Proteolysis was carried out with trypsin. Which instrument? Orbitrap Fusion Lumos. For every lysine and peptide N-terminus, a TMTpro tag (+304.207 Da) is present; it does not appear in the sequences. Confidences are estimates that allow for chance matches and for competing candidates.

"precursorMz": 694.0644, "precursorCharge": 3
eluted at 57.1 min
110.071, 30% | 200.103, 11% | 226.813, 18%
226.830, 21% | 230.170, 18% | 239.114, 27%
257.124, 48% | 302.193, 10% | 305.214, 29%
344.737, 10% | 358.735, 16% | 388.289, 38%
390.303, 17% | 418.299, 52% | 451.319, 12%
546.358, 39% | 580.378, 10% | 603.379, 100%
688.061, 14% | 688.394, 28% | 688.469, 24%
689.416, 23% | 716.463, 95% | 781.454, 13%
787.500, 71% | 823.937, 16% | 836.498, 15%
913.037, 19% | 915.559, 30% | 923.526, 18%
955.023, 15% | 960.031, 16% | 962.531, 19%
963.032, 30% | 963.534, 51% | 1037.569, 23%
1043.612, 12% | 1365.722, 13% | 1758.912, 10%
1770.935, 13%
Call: LQGIAQQNSFKHT (very high)
Mods: only the fixed ones; Error: -0.4 ppm; Intensity explained: 66%; Order not shown by the fragments: F10-K11, H12-T13
Identified fragments: imm H 110.071; AQ internal 200.103; y2-H2O 239.114; y2 257.124; intact tag 305.214; a1 390.303; b1 418.299; b2 546.358; FK internal 580.378; b3 603.379; prec-H2O(3+) 688.061; prec-NH3(3+) 688.394; a4 688.469; b4 716.463; NSFK internal 781.454; b5 787.500; y4 836.498; b6 915.559; y5 923.526; y6 1037.569; b7 1043.612